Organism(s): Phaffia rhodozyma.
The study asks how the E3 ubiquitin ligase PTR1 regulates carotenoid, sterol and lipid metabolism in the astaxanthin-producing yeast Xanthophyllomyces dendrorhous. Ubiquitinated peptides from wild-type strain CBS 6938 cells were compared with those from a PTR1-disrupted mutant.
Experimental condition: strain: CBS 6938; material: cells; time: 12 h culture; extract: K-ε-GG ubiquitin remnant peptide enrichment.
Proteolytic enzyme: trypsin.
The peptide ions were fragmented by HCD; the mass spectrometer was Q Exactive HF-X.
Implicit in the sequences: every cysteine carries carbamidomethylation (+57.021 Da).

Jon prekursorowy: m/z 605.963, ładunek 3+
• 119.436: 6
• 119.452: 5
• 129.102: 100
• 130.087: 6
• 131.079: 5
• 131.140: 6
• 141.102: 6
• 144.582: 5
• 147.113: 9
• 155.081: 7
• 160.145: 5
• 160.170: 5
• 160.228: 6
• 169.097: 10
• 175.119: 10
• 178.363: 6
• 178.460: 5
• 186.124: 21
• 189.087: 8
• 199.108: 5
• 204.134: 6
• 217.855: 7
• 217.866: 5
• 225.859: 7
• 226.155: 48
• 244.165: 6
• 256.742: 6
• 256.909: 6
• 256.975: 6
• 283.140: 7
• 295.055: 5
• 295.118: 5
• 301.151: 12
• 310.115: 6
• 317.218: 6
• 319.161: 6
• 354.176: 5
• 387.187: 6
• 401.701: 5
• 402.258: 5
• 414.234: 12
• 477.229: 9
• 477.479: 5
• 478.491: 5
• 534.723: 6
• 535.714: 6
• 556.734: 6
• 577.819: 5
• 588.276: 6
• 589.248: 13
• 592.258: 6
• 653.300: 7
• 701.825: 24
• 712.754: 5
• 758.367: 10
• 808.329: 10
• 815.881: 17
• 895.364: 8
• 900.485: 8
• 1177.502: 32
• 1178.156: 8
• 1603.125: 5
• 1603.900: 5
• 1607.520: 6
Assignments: 147.113 -> y1 +K, 319.161 -> y3 +GD, 477.229 -> y5 +SA, 592.258 -> y6 +D, 808.329 -> y8 +SE, 895.364 -> y9 +S, 1177.502 -> y12 +PNA, 589.248 -> y12++, 653.300 -> y13++ +K, 701.825 -> y14++ +P, 758.367 -> y15++ +L, 815.881 -> y16++ +D, 186.124 -> b2 +GK, 301.151 -> b3 +D, 414.234 -> b4 +L, 129.102 -> y1-H2O, 130.087 -> y1-NH3, 169.097 -> b2-NH3, 283.140 -> b3-H2O, 199.108 -> b4-NH3++
Top hit: GKDLPKPNASSEDSAGDK
How sure: near certain
Monoisotopic mass: 1814.8646 Da
Backbone bonds with an ion: 11 of 17
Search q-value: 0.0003
Species: Phaffia rhodozyma
Order taken from the database: G1-K2, P7-A9, S11-E12, S14-A15, G16-D17